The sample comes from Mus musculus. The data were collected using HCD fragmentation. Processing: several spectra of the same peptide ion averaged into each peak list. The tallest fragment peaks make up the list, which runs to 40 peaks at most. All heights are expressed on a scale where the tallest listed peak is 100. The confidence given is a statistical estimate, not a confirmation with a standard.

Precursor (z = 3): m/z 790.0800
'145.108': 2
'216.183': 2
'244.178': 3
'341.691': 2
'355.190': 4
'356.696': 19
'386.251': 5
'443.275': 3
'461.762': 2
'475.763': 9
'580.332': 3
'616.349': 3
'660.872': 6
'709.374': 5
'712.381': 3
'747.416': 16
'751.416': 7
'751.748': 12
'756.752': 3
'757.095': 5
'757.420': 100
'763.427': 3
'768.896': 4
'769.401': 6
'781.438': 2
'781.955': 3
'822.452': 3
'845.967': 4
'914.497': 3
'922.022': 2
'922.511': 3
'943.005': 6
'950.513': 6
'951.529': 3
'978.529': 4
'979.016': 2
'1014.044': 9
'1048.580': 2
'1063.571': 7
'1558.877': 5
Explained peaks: b1+ +(+144.10)-V (244.18); b3+ +AA (386.25); b4+ +G (443.28); b5+ +H (580.33); b6+ +E (709.37); b6++ (355.19); b7+ +L (822.45); b8+ +Q (950.51); b8++ (475.76); b11++ +PLA (616.35); b14+ +IVD (1558.88); b16++ +QR (922.02); y6-H3PO4+ (712.38); y6-H3PO4++ (356.70); y12-H3PO4++ (660.87); y14-H3PO4++ (781.44); y15-H3PO4++ (845.97); y16-H3PO4++ (914.50); y17-H3PO4++ (943.01); y18-H3PO4++ (978.53); y19-H3PO4++ (1014.04); b19-H3PO4++ (1048.58); a1+ (216.18); a8+ (922.51); parent-H3PO4+++ (757.42); intact tag (145.11); b8+ isotope (951.53); y18-H3PO4++ isotope (979.02)
First choice: (+144.10)-VAAGHELQPLAIVDQRPS(+79.97)SR
Confidence: favoured, 75%
Alternative assignments: (+144.10)-VAAGHELQPLAIVDQRPSS(+79.97)R, outside chance, 20%
The fragments leave the site open.
From protein: Gap junction alpha-1 protein (Gja1, P23242); Residues: 347-366